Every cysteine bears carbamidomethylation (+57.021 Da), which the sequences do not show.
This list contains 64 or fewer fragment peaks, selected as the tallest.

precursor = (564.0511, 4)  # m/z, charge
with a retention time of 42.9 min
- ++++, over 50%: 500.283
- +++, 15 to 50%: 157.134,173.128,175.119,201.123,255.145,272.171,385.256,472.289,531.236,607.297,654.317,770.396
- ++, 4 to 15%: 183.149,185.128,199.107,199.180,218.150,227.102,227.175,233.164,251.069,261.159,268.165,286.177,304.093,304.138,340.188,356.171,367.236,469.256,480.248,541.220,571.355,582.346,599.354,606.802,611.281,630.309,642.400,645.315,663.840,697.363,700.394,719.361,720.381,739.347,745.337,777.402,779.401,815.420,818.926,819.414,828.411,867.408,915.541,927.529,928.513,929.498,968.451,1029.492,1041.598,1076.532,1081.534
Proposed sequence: KSDEAVN(+0.98)LAFHILNTVDIPR [98%]
PTMs: deamidation on N7 | Molecular formula: C100H161N27O32 | Matched intensity: 60% | Bond coverage: 13 of 19
Fragment ions:
500.283	y4
385.256	y3
272.171	y2
201.123	int. TV
607.297	b11++
531.236	b5
175.119	y1
255.145	y2-NH3
173.128	int. TV-CO
157.134	int. LA-CO
745.337	b7
199.180	int. IL-CO
599.354	y5
630.309	b6
777.402	b14++
356.171	int. AFH
663.840	b12++
720.381	b13++
1076.532	b10
819.414	b15-NH3++
818.926	b15-H2O++
927.529	y8
469.256	int. LAFH
185.128	int. LA
199.107	b2-NH3
227.175	int. IL
700.394	y6

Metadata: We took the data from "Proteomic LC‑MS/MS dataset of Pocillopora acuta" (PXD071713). This one is from Pocillopora acuta. Enzyme used for proteolysis: trypsin. MS/MS on Q Exactive HF, fragmentation by HCD.